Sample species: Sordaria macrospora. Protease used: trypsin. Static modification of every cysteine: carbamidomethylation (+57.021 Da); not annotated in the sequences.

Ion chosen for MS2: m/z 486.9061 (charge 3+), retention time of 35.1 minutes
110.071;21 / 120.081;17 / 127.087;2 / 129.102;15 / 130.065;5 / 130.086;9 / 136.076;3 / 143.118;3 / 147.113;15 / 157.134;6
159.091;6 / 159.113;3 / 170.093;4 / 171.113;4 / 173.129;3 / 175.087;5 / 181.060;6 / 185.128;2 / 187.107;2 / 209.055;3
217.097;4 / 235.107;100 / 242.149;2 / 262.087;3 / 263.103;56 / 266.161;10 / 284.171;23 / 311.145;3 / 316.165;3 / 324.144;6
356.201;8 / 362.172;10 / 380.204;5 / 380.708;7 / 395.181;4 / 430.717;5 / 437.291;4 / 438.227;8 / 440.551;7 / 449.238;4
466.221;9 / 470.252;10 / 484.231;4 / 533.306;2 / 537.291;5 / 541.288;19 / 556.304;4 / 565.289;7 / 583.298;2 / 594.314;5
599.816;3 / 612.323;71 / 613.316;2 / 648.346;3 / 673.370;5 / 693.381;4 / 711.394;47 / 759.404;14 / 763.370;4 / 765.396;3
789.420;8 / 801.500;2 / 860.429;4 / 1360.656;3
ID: NM(+15.99)STIHPEWTVK (prob. 0.90)
Chemical formula: C64H99N17O20S
Bond coverage: 4 of 11
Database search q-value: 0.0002
From protein: Glutamate synthase [NADH] (SMACR_02431, A0A8S8ZNE8)
Residues: 633-644
Organism: Sordaria macrospora
Measured neutral mass: 1457.696 Da
Annotated peaks: 147.113: y(1), 533.306: y(4), 759.404: y(6), 380.204: y(6)(2+), 262.087: b(2), 129.102: y(1)-H2O, 130.086: y(1)-NH3, 110.071: Imm-H, 159.091: Imm-W